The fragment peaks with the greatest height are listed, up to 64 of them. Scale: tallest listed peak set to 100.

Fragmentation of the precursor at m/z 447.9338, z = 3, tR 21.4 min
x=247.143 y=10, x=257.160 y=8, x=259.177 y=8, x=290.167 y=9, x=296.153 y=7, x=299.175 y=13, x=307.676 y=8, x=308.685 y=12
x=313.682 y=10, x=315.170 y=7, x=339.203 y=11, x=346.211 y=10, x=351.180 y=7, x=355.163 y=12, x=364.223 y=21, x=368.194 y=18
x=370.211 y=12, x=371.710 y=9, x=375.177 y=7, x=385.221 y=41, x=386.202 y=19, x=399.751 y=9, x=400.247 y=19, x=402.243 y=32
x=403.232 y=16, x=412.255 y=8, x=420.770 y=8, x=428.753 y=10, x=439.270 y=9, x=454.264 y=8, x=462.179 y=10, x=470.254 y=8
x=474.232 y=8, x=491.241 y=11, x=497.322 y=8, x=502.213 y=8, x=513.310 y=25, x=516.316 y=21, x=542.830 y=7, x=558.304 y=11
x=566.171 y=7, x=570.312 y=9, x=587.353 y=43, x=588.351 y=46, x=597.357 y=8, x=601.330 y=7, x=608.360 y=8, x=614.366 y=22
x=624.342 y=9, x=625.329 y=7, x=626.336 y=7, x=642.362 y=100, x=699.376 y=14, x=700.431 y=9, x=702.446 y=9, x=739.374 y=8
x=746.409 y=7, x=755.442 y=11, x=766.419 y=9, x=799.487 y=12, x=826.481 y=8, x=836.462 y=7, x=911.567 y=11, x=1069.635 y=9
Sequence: RIDKEIALGAQK
Confidence: 0.99
Modifications: none | Calculated monoisotopic mass: 1340.7776 Da | Error: +1.5 ppm | Share of listed intensity explained: 43% | Cleavages seen: 7 of 11 | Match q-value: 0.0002 | From protein: tRNA (guanosine(18)-2'-O)-methyltransferase (trmH, A0A1M6WMH3) | Residues: 71-82 | Observed mass: 1340.780 Da
Identified fragments: y3 346.21; y4 403.23; y5 516.32; y6 587.35; y7 700.43; b3 385.22; b4 513.31; b4 2+ 257.16; b5 642.36; b6 755.44; b7 826.48; y4-NH3 386.20; b3-NH3 368.19; b5-H2O 624.34; b5-NH3 625.33; a5 614.37; internal-LGAQ 370.21

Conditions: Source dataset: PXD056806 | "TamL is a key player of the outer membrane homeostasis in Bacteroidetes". organism=Flavobacterium johnsoniae. Sample details: medium: CYE medium. Protein digestion was performed with trypsin. MS used: timsTOF Pro.